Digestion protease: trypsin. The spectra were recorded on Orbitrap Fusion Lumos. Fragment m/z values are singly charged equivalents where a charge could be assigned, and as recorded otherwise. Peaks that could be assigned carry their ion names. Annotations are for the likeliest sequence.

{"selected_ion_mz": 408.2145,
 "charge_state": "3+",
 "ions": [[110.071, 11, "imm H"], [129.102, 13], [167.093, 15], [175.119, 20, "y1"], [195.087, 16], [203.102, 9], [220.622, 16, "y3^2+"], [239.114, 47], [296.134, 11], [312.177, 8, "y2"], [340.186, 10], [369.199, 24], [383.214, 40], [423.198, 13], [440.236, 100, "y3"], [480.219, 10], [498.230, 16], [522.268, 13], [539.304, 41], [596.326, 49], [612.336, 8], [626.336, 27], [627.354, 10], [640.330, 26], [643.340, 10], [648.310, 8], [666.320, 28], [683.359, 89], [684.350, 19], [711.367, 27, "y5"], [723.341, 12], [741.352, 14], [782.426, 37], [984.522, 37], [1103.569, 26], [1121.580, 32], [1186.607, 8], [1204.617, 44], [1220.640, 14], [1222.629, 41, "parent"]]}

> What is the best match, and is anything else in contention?
IPATEDRQHR
Probability: 98%

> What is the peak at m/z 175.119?
The peak at m/z 175.119 comes from y1, that is, the last residue (R), charge 1+.

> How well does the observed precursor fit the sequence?
Against the calculated m/z of 408.2144, the error is +0.2 ppm.